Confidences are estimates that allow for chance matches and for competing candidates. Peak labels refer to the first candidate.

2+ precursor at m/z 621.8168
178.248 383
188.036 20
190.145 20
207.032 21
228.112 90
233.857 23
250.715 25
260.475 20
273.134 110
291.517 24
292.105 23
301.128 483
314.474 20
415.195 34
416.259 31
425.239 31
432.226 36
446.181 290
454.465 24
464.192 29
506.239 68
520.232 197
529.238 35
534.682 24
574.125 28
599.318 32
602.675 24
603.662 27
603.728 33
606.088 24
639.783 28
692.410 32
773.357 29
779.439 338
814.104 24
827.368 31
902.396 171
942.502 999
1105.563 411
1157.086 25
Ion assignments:
416.259,y3 +IQR
692.410,y5 +YI
779.439,y6 +S
942.502,y7 +Y
1105.563,y8 +Y
301.128,b2 +HY
464.192,b3 +Y
827.368,b6 +SYI
446.181,b3-18
273.134,a2
First choice: HYYSYIIQR, confident, 99%
Mods: none
Molecular formula: C59H83N15O15
Calculated monoisotopic mass: 1241.6193 Da
Mass error: -0.2 ppm
Cleavages seen: 5 of 8
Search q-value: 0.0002
Observed mass: 1241.619 Da
Order taken from the database: Y5-I6, I7-R9

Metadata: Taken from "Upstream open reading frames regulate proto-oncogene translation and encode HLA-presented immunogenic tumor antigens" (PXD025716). Taxon: Homo sapiens. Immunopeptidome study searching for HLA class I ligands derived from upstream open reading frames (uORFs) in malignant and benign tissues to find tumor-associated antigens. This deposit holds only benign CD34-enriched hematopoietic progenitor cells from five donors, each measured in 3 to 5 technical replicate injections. Sample details: material: CD34-enriched hematopoietic progenitor cells from mobilized blood; clinical group: benign (no hematological malignancy); extract: HLA class I peptides (W6/32 immunoaffinity); method: nano-LC-MS/MS, Orbitrap Fusion Lumos, CID, positive. Enzyme field: none; sample not digested. MS/MS fragmentation: CID.